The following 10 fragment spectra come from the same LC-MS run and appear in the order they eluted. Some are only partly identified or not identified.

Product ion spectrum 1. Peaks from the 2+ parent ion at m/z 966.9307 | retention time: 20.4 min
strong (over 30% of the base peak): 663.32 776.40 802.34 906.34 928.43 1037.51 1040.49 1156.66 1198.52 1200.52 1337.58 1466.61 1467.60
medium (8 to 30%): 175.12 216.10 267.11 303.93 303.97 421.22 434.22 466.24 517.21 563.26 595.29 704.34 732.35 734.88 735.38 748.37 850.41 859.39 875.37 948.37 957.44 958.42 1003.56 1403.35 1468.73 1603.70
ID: TNIHEHC[Carbamidomethyl]QSYVEMQR with an M+1 precursor
Probability: 99%
Next best: none
Modifications: carbamidomethylation on C7; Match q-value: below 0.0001; Species: Mus musculus
Peak identities:
y1 +R	175.12
y3 +MQ	434.22
y4 +E	563.26
y8	1040.49
y9 +C[Carbamidomethyl]	1200.52
y10 +H	1337.58
y11 +E	1466.61
y12 +H	1603.70
y12^2	802.34
b2 +TN	216.10
b4 +IH	466.24
b5 +E	595.29
b6 +H	732.35
a6	704.34
precursor-18^2	957.44

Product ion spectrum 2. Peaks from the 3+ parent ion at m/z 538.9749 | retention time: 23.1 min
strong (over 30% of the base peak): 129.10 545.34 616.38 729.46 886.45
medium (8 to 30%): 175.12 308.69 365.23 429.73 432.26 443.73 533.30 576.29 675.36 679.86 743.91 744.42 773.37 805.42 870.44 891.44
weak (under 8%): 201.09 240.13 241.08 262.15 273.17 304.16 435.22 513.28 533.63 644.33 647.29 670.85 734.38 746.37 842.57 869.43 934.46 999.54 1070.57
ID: [Acetyl]-SMAWRVLLKALER
Probability: 30%
Next best: anything else (prob. 70%)
Peak identities:
y1 +R	175.12
y2 +E	304.16
y5 +KAL	616.38
y5^2	308.69
y6 +L	729.46
y6^2	365.23
b6	773.37
b7 +L	886.45
b7^2	443.73
b8 +L	999.54
b7-17	869.43
b7-17^2	435.22
precursor-17^3	533.30

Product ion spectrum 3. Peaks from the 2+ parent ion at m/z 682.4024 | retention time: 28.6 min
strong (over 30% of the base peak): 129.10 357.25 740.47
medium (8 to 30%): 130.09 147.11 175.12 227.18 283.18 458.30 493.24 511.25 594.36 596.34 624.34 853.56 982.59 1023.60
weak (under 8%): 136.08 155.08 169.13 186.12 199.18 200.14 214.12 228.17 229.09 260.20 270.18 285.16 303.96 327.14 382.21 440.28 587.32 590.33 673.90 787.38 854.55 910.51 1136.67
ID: VN[Ammonia-loss]GKELPGKPTIK
Probability: 50%
Next best: anything else (prob. 50%)
Peak identities:
y1 +K	147.11
y2 +I	260.20
y4 +PT	458.30
y7 +PGK	740.47
y8 +L	853.56
y9 +E	982.59
b4	382.21
b5 +E	511.25
b6 +L	624.34
y1-18	129.10
y1-17	130.09
y4-18	440.28
b5-18	493.24
a6	596.34
internal PG	155.08
internal GK	186.12
internal PGK	283.18
internal PGKPTI	594.36

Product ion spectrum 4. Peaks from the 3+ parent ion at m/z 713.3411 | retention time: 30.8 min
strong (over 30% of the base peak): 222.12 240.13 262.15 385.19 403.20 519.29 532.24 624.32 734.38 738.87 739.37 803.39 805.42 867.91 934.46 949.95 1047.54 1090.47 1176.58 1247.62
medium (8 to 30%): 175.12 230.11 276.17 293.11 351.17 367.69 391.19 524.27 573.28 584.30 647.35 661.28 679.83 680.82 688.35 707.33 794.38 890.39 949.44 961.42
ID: RSFETLEAQGTN[Ammonia-loss]SSTEGKGR
Probability: 30%
Next best: RSFETLEAQ[Ammonia-loss]GTNSSTEGKGR (prob. 10%); anything else (prob. 60%)
Peak identities (best match):
y1 +R	175.12
y6	647.35
b6	734.38
b6^2	367.69
b8 +EA	934.46
y8-18	803.39
precursor-18^3	707.33

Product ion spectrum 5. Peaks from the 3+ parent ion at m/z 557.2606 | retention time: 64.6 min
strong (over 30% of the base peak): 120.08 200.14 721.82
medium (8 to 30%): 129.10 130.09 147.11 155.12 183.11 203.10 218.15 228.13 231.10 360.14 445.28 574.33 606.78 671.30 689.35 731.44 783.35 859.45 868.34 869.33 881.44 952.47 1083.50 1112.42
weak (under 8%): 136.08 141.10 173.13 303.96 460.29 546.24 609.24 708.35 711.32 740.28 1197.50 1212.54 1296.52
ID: NLTEEMAGLDENIAK and a sodium ion in place of a proton (+21.982 Da), position not fixed by the fragments
Probability: 90%
Next best: none
Peak identities:
y1 +K	147.11
y2 +A	218.15
y4 +NI	445.28
y5 +E	574.33
y6 +D	689.35
y8 +GL	859.45
y11 +E[Cation:Na]MA	1212.54
y11^2	606.78
y12^2 +E	671.30
y13^2 +T	721.82
b2 +NL	228.13
b5 +TEE[Cation:Na]	609.24
b6 +M	740.28
b8 +AG	868.34
y1-18	129.10
y1-17	130.09
a2	200.14
internal TE-28	203.10
internal TE	231.10

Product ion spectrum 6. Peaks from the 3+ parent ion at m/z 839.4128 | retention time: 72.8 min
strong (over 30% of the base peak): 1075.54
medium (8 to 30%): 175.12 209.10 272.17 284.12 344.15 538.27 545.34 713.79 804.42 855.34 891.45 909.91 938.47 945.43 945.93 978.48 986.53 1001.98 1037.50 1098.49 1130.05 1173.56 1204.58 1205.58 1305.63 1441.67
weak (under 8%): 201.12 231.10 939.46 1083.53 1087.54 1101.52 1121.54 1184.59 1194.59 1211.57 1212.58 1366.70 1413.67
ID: no reliable match

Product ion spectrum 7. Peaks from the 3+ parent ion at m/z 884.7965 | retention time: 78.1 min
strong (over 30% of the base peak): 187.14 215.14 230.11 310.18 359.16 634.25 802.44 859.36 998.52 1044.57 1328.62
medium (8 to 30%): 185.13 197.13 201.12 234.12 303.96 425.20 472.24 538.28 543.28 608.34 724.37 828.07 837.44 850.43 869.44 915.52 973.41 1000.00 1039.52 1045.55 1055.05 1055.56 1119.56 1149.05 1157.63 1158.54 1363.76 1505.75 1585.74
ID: AEINTRAKNFSTC[Carbamidomethyl]LELGESLLQR with an M+2 precursor
Probability: 60%
Next best: anything else (prob. 40%)
Peak identities:
y7	802.44
y8 +L	915.52
y9 +E	1044.57
y13	1505.75

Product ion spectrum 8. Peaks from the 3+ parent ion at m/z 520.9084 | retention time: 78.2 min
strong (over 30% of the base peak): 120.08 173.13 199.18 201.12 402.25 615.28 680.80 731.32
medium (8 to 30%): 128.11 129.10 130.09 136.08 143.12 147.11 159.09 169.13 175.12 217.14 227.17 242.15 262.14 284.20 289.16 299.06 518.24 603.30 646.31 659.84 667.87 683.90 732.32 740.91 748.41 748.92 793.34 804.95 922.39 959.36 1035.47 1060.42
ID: VTMWVFEEDIGGR and a sodium ion in place of a proton (+21.982 Da), position not fixed by the fragments
Probability: 90%
Next best: none
Species: Mus musculus
Peak identities:
y1 +R	175.12
y3 +GG	289.16
y4 +I	402.25
y6 +ED	646.31
y10^2	615.28
y11^2 +M	680.80
y12^2 +T	731.32
b2 +VT	201.12
a2	173.13
F immonium	120.08
W immonium	159.09

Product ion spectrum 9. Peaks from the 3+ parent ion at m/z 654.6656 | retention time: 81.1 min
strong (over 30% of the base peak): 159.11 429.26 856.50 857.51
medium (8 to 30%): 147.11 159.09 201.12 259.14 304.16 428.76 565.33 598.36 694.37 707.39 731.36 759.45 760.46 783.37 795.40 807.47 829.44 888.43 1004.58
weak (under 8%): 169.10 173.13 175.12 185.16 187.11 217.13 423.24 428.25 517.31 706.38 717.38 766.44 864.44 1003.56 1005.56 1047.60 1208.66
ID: SVWKDDTSTILELFSAK with a sodium ion in place of a proton (+21.982 Da); the site is not settled
Probability: 40%
Next best: anything else (prob. 60%)
Peak identities:
y1 +K	147.11
y5	565.33
y6 +E	694.37
y7 +L	807.47
y13^2	731.36
y14^2 +K	795.40
y15^2 +W	888.43
b2 +SV	187.11
y2-17	201.12
b2-18	169.10
a2	159.11
W immonium	159.09

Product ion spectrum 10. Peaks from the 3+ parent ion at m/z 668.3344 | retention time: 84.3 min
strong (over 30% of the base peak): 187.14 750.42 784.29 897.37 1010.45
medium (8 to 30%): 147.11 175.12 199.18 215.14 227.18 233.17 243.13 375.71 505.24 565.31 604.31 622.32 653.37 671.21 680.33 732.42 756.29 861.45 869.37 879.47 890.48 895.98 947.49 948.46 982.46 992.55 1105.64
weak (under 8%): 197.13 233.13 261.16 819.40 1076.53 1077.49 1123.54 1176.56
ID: M[Oxidation]IDDEVRILISDAYRR plus a sodium ion in place of a proton (+21.982 Da), site not determined
Probability: 40%
Next best: anything else (prob. 60%)
Peak identities:
y1 +R	175.12
b7	897.37
b8 +I	1010.45
b9 +L	1123.54
b2-64	197.13
a2	233.13
a7	869.37
a8	982.46

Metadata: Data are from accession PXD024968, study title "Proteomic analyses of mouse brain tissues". Source organism: Mus musculus. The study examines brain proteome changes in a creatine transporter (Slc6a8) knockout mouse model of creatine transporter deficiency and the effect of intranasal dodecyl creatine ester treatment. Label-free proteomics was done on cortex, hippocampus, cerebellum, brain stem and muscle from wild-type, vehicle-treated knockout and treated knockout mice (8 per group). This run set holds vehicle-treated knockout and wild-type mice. enzyme=trypsin. Run on Q Exactive HF, fragmented with HCD.